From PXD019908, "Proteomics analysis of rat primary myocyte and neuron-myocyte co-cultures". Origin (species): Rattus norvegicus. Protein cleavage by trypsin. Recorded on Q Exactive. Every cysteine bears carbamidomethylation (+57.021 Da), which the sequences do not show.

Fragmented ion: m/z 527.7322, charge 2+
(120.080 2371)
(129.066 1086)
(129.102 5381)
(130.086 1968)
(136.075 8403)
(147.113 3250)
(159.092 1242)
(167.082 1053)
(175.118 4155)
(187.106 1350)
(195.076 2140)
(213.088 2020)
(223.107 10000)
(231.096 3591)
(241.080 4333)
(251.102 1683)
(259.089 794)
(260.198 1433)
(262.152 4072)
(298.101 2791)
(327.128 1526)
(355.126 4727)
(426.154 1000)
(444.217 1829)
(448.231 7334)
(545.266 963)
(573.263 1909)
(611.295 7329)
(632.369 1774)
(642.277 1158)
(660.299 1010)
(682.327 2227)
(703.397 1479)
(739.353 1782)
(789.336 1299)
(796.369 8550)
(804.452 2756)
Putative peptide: EEGGAYWSR - firm
Calculated monoisotopic mass: 1053.4516 Da
Cleavages seen: 7 of 8
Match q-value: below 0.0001
Precursor neutral mass: 1053.450 Da
Stretches of unproven order: none
Peaks accounted for:
(120.080 2371) <?>
(129.066 1086) <int GA>
(129.102 5381) <?>
(130.086 1968) <?>
(136.075 8403) <immonium Y>
(147.113 3250) <?>
(159.092 1242) <immonium W>
(167.082 1053) <?>
(175.118 4155) <y1>
(187.106 1350) <?>
(195.076 2140) <?>
(213.088 2020) <?>
(223.107 10000) <?>
(231.096 3591) <a2>
(241.080 4333) <b2-H2O>
(251.102 1683) <?>
(259.089 794) <b2>
(260.198 1433) <?>
(262.152 4072) <y2>
(298.101 2791) <b3-H2O>
(327.128 1526) <?>
(355.126 4727) <b4-H2O>
(426.154 1000) <b5-H2O>
(444.217 1829) <?>
(448.231 7334) <y3>
(545.266 963) <?>
(573.263 1909) <?>
(611.295 7329) <y4>
(632.369 1774) <?>
(642.277 1158) <?>
(660.299 1010) <?>
(682.327 2227) <y5>
(703.397 1479) <?>
(739.353 1782) <y6>
(789.336 1299) <?>
(796.369 8550) <y7>
(804.452 2756) <?>